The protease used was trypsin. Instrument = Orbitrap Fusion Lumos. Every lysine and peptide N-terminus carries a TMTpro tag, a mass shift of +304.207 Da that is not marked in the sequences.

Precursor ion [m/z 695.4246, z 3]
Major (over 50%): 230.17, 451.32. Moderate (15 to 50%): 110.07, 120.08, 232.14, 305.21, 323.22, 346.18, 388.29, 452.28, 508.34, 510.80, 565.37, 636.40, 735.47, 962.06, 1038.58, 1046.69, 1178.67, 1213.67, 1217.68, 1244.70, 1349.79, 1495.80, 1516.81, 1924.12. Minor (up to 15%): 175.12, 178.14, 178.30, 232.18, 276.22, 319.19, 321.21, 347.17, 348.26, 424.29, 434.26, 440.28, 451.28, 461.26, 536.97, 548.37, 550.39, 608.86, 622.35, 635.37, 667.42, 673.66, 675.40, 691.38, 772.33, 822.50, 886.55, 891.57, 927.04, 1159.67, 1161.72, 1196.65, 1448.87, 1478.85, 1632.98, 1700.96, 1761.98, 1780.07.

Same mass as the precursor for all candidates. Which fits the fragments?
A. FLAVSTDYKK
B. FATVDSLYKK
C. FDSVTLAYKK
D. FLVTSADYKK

A
The b and y ion matches total 12 for A, 5 for B, 5 for C and 7 for D.

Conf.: 0.99
Ion assignments: 120.08 F immonium, 305.21 intact tag, 424.29 a1, 451.32 y1, 452.28 b1, 565.37 b2, 636.40 b3, 675.40 y6²⁺, 735.47 b4, 822.50 b5, 1038.58 b7, 1046.69 y3, 1161.72 y4, 1349.79 y6, 1632.98 y9